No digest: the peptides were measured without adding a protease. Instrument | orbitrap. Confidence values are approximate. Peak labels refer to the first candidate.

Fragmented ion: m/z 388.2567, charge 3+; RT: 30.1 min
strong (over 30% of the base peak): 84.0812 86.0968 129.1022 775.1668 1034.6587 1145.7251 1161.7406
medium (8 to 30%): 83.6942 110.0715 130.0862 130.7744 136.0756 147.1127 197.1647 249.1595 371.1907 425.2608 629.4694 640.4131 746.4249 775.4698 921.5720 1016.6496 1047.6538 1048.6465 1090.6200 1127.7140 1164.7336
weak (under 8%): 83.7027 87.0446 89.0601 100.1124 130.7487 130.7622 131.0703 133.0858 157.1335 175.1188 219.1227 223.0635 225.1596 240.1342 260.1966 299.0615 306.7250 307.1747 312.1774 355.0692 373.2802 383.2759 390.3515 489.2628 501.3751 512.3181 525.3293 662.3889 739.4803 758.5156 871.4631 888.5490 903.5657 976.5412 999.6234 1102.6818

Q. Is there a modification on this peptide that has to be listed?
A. No modification to report.

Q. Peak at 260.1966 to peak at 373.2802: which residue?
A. The residue mass of leucine or isoleucine (L/I) is 113.0841, which matches the gap of 113.0836.

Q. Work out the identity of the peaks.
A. {"147.11": "y1+ +K", "260.20": "y2+ +L", "373.28": "y3+ +L", "501.38": "y4+ +K", "629.47": "y5+ +K", "758.52": "y6+ +E", "921.57": "y7+ +Y", "1034.66": "y8+ +L", "662.39": "b5+", "903.57": "b7+ +KL", "1016.65": "b8+ +L", "129.10": "y1-H2O+", "130.09": "y1-NH3+", "306.73": "y5-NH3++", "225.16": "b2-NH3+", "999.62": "b8-NH3+", "84.08": "K-NH3 immonium", "86.10": "L/I immonium", "136.08": "Y immonium"}

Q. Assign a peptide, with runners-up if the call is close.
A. KLYEKKLLK [almost certain]
Likely interfering peptide: RIIEKVIHR (3+), giving y1+ 175.12, y2+ 312.18, b3+ 383.28, y3+ 425.26, b4+ 512.32, b5+ 640.41, b6+ 739.48